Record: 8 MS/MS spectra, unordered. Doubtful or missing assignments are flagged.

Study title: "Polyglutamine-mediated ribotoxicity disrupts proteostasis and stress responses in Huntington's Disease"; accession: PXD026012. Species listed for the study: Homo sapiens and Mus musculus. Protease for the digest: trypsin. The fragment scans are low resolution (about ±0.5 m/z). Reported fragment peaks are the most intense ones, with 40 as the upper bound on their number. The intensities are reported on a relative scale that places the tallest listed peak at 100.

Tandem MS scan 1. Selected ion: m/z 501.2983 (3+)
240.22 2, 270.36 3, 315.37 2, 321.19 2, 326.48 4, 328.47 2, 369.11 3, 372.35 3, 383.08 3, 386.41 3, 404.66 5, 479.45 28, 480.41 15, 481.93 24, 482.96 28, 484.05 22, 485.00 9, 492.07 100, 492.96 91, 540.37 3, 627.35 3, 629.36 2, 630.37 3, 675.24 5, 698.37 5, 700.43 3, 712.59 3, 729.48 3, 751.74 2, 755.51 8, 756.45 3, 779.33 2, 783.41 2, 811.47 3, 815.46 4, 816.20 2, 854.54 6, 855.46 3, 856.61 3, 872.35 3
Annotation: none made
Rank 1: unidentified

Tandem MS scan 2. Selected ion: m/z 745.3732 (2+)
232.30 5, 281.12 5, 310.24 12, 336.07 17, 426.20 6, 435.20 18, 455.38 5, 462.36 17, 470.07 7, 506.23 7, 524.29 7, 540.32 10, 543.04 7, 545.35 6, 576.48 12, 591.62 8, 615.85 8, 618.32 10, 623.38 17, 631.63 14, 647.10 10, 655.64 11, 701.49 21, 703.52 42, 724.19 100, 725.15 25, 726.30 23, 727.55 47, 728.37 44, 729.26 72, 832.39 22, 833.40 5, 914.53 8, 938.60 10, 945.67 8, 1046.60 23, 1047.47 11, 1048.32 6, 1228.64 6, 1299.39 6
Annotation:
462.36 y4
576.48 y5 +N
832.39 y7 +QQ
945.67 y8 +L
1046.60 y9 +T
631.63 y11 2+ +SK
545.35 b6
914.53 b9 +LQQ
1228.64 b12 +NAE
426.20 b5-H2O
833.40 y7 isotope
1047.47 y9 isotope
Rank 1: (carb)-GAGSKTLQQNAESR (less likely)

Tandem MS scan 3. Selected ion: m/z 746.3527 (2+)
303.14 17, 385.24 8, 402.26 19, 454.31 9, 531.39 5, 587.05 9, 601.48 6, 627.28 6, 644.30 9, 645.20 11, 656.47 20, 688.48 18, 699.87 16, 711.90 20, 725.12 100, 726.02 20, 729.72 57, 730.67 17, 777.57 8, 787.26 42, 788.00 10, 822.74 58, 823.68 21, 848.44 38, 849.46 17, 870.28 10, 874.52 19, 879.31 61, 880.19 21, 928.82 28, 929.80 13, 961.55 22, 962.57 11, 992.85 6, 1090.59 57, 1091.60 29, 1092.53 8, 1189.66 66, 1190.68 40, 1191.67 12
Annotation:
454.31 y4
601.48 y5 +F
688.48 y6 +S
848.44 y7 +C(cam)
961.55 y8 +L
1090.59 y9 +E
1189.66 y10 +V
303.14 b2 +(carb)-MK
402.26 b3 +V
531.39 b4 +E
644.30 b5 +L
385.24 b3-NH3
627.28 b5-NH3
874.52 b7-NH3
849.46 y7 isotope
962.57 y8 isotope
1091.60 y9 isotope
1190.68 y10 isotope
Rank 1: (carb)-MKVELC(cam)SFSGYK (about even) or MK(carb)VELC(cam)SFSGYK (about even)

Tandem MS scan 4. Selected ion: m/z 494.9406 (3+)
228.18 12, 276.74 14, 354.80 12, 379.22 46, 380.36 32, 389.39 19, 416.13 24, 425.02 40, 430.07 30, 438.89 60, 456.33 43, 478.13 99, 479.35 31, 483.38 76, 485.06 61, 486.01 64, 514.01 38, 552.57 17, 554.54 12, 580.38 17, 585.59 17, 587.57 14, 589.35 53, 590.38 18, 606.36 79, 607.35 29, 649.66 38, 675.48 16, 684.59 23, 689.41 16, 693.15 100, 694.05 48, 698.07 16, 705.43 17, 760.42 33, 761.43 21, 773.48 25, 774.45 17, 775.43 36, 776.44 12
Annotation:
379.22 y3 +FGR
478.13 y4 +V
606.36 y5 +Q
705.43 y6 +V
580.38 b6
684.59 y13-H2O 2+
607.35 y5 isotope
Rank 1: PSKGPLQ(-nh3)SVQVFGR (about even)

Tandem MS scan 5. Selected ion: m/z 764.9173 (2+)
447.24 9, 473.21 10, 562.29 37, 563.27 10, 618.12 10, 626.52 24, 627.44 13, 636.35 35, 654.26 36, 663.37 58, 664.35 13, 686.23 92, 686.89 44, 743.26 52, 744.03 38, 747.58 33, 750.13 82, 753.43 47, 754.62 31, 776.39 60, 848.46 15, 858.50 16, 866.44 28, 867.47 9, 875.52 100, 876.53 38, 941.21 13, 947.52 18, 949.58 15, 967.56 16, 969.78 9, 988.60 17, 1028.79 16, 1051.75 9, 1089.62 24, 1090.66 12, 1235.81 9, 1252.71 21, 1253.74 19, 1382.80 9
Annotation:
447.24 y3 +K(carb)EK
562.29 y4 +D
663.37 y5 +T
776.39 y6 +I
875.52 y7 +V
988.60 y8 +L
1089.62 y9 +T
1252.71 y10 +Y
654.26 b5
753.43 b6 +V
866.44 b7 +I
967.56 b8 +T
1253.74 b10 +DK(carb)
1382.80 b11 +E
858.50 y7-NH3
636.35 b5-H2O
848.46 b7-H2O
949.58 b8-H2O
563.27 y4 isotope
664.35 y5 isotope
867.47 b7 isotope
876.53 y7 isotope
1090.66 y9 isotope
Rank 1: YLYTLVITDK(carb)EK (highly likely)

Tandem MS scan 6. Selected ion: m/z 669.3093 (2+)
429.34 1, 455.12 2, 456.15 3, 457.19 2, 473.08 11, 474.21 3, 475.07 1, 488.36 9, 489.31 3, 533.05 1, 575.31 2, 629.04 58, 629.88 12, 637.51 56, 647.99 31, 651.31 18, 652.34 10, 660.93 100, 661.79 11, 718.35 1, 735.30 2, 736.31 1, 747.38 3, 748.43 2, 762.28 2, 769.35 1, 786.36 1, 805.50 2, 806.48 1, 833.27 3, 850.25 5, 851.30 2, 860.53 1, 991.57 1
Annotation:
488.36 y4
735.30 b6
850.25 b7 +D
833.27 b7-NH3
489.31 y4 isotope
736.31 b6 isotope
851.30 b7 isotope
Rank 1: (carb)-RM(ox)GESDDSILR (about even)

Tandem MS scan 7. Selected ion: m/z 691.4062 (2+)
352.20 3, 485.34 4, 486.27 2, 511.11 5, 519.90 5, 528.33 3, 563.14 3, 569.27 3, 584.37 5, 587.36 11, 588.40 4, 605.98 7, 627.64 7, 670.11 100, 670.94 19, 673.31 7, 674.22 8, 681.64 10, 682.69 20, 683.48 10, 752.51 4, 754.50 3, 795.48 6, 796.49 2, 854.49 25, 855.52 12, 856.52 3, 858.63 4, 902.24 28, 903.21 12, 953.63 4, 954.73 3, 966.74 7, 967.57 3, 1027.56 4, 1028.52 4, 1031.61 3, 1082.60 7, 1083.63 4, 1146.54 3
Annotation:
587.36 y5
854.49 y8 +PAV
953.63 y9 +V
1082.60 y10 +E
605.98 y11 2+ +K
528.33 b4
795.48 b7 +PAV
569.27 y5-H2O
682.69 p-H2O 2+
588.40 y5 isotope
796.49 b7 isotope
855.52 y8 isotope
954.73 y9 isotope
1083.63 y10 isotope
Rank 1: K(carb)KEVPAVPETLK (more likely than not) or (carb)-KKEVPAVPETLK (less likely)

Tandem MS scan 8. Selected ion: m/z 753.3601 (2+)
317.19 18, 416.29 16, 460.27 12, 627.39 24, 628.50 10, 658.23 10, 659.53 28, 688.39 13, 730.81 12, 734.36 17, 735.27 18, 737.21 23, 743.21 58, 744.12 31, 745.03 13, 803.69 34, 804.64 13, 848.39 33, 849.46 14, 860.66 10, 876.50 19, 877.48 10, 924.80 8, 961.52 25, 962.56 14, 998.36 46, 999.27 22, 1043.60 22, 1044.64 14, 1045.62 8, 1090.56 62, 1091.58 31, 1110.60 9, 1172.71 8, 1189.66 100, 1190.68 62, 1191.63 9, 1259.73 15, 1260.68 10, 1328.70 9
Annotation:
688.39 y6
848.39 y7 +C(cam)
961.52 y8 +L
1090.56 y9 +E
1189.66 y10 +V
659.53 y11 2+ +K
317.19 b2 +(cam)-MK
416.29 b3 +V
1172.71 y10-NH3
849.46 y7 isotope
962.56 y8 isotope
1091.58 y9 isotope
1190.68 y10 isotope
Rank 1: (cam)-MKVELC(cam)SFSGYK (less likely)